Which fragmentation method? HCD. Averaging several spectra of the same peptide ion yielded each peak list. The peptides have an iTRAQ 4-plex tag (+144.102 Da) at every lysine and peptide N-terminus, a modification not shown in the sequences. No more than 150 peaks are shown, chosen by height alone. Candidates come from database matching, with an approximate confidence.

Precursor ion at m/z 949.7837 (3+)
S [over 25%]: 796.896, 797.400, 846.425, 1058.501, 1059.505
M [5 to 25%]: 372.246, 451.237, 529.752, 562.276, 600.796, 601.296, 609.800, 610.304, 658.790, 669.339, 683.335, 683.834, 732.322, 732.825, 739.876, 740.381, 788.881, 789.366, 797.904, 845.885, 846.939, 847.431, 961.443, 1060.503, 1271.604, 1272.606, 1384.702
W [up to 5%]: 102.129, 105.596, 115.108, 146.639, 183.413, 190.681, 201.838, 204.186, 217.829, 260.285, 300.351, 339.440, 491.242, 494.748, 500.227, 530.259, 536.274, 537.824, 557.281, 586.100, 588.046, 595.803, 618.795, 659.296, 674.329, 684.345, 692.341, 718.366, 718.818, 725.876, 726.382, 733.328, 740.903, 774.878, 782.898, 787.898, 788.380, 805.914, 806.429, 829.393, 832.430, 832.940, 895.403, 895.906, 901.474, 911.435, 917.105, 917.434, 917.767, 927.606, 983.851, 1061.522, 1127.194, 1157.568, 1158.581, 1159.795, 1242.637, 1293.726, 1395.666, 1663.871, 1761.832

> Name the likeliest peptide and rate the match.
ARPPS[+79.9663]EHSTEFLNVPDQGVAGMQR
Estimated confidence: almost certain, 98%

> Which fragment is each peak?
ion	m/z
y(4)	491.242
y(5) +A	562.276
y(7) +GV	718.366
y(8) +Q	846.425
y(9) +D	961.443
y(10) +P	1058.501
y(10)^2	529.752
y(11) +V	1157.568
y(12) +N	1271.604
y(13) +L	1384.702
y(16) +TEF	1761.832
b(2) +AR	372.246
b(7)^2	500.227
b(10)^2 +STE	658.790
b(11)^2 +F	732.322
b(12)^2 +L	788.881
b(13)^2 +N	845.885
b(14)^2 +V	895.403
y(8)-NH3	829.393
b(7)-H3PO4	901.474
b(7)-H3PO4^2	451.237
b(8)-H3PO4^2	494.748
b(10)-H3PO4^2	609.800
b(11)-H3PO4^2	683.335
b(12)-H3PO4^2	739.876
b(13)-H3PO4^2	796.896
prec-H3PO4^3	917.105
tag reporter	115.108
y(10)^2 isotope	530.259
b(10)-H3PO4^2 isotope	610.304
b(10)^2 isotope	659.296
b(11)-H3PO4^2 isotope	683.834
b(11)-H3PO4^2 2nd isotope	684.345
b(11)^2 isotope	732.825
b(11)^2 2nd isotope	733.328
b(12)-H3PO4^2 isotope	740.381
b(13)-H3PO4^2 isotope	797.400
b(13)-H3PO4^2 2nd isotope	797.904
y(8) isotope	847.431
b(14)^2 isotope	895.906
prec-H3PO4^3 isotope	917.434
prec-H3PO4^3 2nd isotope	917.767
y(10) isotope	1059.505
y(10) 2nd isotope	1060.503
y(10) 3rd isotope	1061.522
y(11) isotope	1158.581
y(12) isotope	1272.606

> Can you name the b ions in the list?
b2, b7, b10, b11, b12, b13 and b14.

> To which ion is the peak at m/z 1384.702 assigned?
m/z: 1384.702 | Ion: y(13) | Description: the last 13 residues (LNVPDQGVAGMQR), charge 1+

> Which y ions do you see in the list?
y4, y5, y7, y8, y9, y10, y11, y12, y13 and y16.

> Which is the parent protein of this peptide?
Unconventional myosin-If (Myo1f, P70248), residues 999 to 1022.